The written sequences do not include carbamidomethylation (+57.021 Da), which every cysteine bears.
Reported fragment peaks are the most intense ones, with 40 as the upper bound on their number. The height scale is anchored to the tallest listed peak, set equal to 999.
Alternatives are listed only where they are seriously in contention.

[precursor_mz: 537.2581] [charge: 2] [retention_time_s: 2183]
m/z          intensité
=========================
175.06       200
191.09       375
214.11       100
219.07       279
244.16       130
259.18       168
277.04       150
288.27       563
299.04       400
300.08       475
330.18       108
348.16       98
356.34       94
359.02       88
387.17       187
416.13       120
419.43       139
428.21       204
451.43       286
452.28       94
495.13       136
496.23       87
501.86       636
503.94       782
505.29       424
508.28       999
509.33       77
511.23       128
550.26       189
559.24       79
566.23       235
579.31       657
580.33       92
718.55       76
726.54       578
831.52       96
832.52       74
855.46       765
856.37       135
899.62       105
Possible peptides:
1. AFEM[Oxidation]AGYIR: 0.99
Calculated mass: 1072.5012 Da
Error: +0.4 ppm
Matched intensity: 62%
Protein match: Profilin (LOC102159063, A0A4X1TIP0)
Measured neutral mass: 1072.502 Da
Stretches of unproven order: none
Identified fragments: 175.06 y1 | 191.09 a2 | 219.07 b2 | 288.27 y2 | 330.18 b3-H2O | 348.16 b3 | 428.21 y7^2+ | 451.43 y3 | 452.28 y3 iso1 | 495.13 b4 | 501.86 y8^2+ | 508.28 y4 | 509.33 y4 iso1 | 566.23 b5 | 579.31 y5 | 580.33 y5 iso1 | 726.54 y6 | 855.46 y7 | 856.37 y7 iso1 | 899.62 b8

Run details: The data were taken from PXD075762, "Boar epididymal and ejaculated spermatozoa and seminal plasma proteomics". Organism(s): Sus scrofa domesticus. The study characterises the proteomes of boar epididymal spermatozoa, ejaculated spermatozoa and seminal plasma to identify seminal plasma proteins bound to ejaculated sperm. Pooled samples from several boars were separated by SDS-PAGE into 20 gel bands each, and each band was analysed by nanoLC-MS/MS, in technical triplicate for the sperm samples. Digestion: trypsin. Instrument used: LTQ Orbitrap Velos. Fragmentation used: CID. Fragment masses are of low resolution, good to about 0.5 m/z.